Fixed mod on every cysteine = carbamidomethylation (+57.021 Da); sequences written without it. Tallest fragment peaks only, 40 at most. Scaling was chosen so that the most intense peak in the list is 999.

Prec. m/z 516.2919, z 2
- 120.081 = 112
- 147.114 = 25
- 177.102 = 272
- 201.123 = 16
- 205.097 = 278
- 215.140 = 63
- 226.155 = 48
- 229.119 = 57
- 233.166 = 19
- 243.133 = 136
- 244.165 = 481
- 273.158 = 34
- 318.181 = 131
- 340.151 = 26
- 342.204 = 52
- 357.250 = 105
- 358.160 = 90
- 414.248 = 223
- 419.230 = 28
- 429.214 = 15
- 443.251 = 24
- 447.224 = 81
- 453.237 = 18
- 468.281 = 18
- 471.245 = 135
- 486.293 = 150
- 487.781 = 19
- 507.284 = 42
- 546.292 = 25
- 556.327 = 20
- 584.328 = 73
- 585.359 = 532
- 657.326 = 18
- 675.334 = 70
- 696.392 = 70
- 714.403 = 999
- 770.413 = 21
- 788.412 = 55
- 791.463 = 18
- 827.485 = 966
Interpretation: GFLEVEIPK
Match confidence: very high, 99%
Mods: none
Elemental formula: C49H78N10O14
Precursor mass error: -0.6 ppm
Intensity explained: 96%
Bonds covered: 8 of 8
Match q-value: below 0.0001
Observed mass: 1030.569 Da
Stretches of unproven order: none
Identified fragments:
immonium F 120.081
y1 147.114
a2 177.102
internal-EV-CO 201.123
b2 205.097
internal-LE-CO 215.140
y2-H2O 226.155
internal-EV 229.119
internal-LE 243.133
y2 244.165
b3 318.181
internal-EVE-H2O 340.151
internal-LEV 342.204
y3 357.250
internal-EVE 358.160
y7 2+ 414.248
a4 419.230
b4-H2O 429.214
b4 447.224
y4-H2O 468.281
internal-LEVE 471.245
y4 486.293
y8 2+ 487.781
precursor-H2O 2+ 507.284
b5 546.292
y5 585.359
b6-H2O 657.326
b6 675.334
y6-H2O 696.392
y6 714.403
b7-H2O 770.413
b7 788.412
y7 827.485

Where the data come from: Organism(s): Sus scrofa domesticus. Sample conditions: material: spermatozoa. Digestion of the proteins employed trypsin. Note that the instrument was TripleTOF 5600.